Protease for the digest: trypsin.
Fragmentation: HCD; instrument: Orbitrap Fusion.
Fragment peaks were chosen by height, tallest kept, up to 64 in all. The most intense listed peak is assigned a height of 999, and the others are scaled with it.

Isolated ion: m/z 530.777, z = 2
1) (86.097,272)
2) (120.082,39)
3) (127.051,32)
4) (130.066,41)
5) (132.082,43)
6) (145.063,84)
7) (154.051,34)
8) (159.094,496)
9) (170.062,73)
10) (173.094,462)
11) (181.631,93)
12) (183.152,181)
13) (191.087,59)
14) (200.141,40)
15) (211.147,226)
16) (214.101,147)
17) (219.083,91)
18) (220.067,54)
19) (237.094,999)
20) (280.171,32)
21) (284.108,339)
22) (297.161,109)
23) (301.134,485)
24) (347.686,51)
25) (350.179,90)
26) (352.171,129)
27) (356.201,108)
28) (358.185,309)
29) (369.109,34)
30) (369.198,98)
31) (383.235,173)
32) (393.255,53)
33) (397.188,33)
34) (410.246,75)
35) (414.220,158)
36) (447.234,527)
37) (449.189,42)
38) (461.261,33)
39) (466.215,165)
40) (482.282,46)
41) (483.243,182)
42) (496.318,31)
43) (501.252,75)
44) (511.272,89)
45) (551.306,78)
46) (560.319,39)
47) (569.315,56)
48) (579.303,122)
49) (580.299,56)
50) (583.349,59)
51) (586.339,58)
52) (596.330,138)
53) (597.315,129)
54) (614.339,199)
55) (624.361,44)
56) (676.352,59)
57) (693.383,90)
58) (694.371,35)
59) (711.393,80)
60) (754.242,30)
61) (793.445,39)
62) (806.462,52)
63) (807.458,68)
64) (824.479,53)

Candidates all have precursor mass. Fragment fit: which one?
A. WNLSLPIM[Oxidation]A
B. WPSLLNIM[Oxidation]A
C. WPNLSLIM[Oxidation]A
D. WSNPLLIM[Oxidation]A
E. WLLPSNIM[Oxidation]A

A, i.e. WNLSLPIM[Oxidation]A. Ion matches (b and y): 10 for A, 4 for B, 5 for C, 4 for D and 4 for E.

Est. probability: 99%
Fragment matches: y2 237.09 | y3 350.18 | y4 447.23 | y5 560.32 | b2 301.13 | b3 414.22 | b4 501.25 | b5 614.34 | b6 711.39 | b7 824.48 | y2-64 173.09 | y2-18 219.08 | y4-64 383.24 | y5-64 496.32 | b2-17 284.11 | b4-18 483.24 | b5-18 596.33 | b5-17 597.32 | b6-18 693.38 | b6-17 694.37 | b7-18 806.46 | b7-17 807.46 | a5 586.34 | internal LP-28 183.15 | internal LP 211.15 | internal PIM[Oxidation] 358.19 | imm(L/I) 86.10 | imm(W) 159.09